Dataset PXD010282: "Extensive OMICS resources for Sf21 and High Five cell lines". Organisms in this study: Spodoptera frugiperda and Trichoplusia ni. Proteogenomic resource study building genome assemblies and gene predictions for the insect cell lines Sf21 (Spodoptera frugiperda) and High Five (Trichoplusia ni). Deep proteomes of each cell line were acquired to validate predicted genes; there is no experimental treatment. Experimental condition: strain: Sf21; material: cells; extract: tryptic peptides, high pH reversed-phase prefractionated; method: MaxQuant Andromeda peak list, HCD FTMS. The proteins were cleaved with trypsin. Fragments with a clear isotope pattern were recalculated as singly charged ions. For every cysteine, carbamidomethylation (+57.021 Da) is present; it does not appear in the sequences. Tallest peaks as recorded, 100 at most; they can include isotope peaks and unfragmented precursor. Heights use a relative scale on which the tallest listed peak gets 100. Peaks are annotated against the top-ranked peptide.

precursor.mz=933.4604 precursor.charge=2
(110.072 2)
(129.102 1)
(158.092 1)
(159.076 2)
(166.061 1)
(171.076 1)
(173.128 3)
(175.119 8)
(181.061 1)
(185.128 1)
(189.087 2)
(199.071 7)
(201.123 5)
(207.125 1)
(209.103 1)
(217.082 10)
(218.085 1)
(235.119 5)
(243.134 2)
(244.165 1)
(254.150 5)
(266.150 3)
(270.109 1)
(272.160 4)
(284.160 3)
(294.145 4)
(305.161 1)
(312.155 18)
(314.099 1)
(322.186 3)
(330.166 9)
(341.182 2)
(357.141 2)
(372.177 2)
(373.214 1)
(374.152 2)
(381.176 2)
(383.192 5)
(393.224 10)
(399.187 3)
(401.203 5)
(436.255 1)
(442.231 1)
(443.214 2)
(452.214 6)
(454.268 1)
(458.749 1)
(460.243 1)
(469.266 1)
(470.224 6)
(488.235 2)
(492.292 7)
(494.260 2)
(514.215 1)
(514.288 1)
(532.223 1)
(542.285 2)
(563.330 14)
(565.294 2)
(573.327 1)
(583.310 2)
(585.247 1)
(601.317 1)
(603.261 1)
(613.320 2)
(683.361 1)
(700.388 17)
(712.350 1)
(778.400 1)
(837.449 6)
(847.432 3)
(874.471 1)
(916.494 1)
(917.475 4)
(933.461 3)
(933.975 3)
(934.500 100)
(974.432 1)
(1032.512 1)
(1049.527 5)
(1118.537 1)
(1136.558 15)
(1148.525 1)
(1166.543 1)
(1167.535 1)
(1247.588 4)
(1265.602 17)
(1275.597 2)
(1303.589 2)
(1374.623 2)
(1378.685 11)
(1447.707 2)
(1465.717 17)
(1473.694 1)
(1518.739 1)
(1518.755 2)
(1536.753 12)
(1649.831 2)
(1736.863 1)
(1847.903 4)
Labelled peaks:
- y1 +R, 175.119
- y2 +F, 322.186
- y3 +A, 393.224
- y4 +V, 492.292
- y5 +A, 563.330
- y6 +H, 700.388
- y7 +H, 837.449
- y9 +DP, 1049.527
- y10 +S, 1136.558
- y11 +E, 1265.602
- y12 +L, 1378.685
- y13 +S, 1465.717
- y14 +A, 1536.753
- y15 +I, 1649.831
- y16 +S, 1736.863
- b2 +ES, 217.082
- b3 +I, 330.166
- b4 +A, 401.203
- b5 +S, 488.235
- b6 +L, 601.317
- b12, 1303.589
- b13 +A, 1374.623
- b14 +V, 1473.694
- y1-NH3, 158.092
- y2-NH3, 305.161
- y6-NH3, 683.361
- y8-NH3, 917.475
- y11-H2O, 1247.588
- y13-H2O, 1447.707
- y14-H2O, 1518.739
- b2-H2O, 199.071
- b3-H2O, 312.155
- b4-H2O, 383.192
- b5-H2O, 470.224
- b6-H2O, 583.310
- b7-H2O, 712.350
- b11-H2O, 1148.525
- a2, 189.087
- a5, 460.243
- a6, 573.327
- a12, 1275.597
- precursor 2+, 933.461
- int. AS, 159.076
- int. SI-CO, 173.128
- int. IA, 185.128
- int. SI, 201.123
- int. PH-CO, 207.125
- int. HA, 209.103
- int. PH, 235.119
- int. LE, 243.134
- int. SIA-H2O, 254.150
- int. SIA, 272.160
- int. PHH, 372.177
- int. PHHA, 443.214
- int. PHHAV, 542.285
- int. PHHAVA, 613.320
- H immonium, 110.072
- b2 13C, 218.085
Putative peptide: ESIASLESDPHHAVAFR
Probability correct: 99%
Molecular formula: C81H124N24O27
Share of listed intensity explained: 63%
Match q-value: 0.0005